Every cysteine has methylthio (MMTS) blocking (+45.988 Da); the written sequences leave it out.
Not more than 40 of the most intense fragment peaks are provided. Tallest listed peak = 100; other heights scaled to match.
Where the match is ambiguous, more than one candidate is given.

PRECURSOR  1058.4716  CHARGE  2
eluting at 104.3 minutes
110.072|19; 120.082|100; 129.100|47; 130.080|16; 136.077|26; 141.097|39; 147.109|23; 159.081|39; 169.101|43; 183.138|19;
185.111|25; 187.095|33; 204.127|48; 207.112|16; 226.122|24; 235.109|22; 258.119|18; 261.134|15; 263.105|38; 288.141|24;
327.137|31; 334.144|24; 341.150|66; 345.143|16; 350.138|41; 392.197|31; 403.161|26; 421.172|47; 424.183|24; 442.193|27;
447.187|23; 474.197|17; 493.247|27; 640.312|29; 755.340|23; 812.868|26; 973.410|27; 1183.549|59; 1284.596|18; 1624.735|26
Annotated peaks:
392.197: y4
493.247: y5 +T
640.312: y6 +F
755.340: y7 +D
973.410: y9 +SM
1183.549: y11 +PL
1284.596: y12 +T
1624.735: y16
812.868: y16(2+)
421.172: b4
403.161: b4-H2O
474.197: b5-H2O
345.143: int AGDT
442.193: int PAGDT
447.187: int LSMD
120.082: imm. F
Ranking:
1. ASFDAPAGDTPLSMDFTGMGK (prob. 0.90)
Formula: C91H138N22O32S2 | Error: -0.1 ppm | Intensity explained: 42% | Order taken from the database: A1-D4, P6-D9, P11-L12, S13-M14, G18-K21

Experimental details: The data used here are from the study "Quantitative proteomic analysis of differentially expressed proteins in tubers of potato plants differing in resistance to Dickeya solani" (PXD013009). Material from Solanum tuberosum was analysed. Conditions of this sample: material: tuber tissue. Cleaved with trypsin. Acquisition was done on Q Exactive.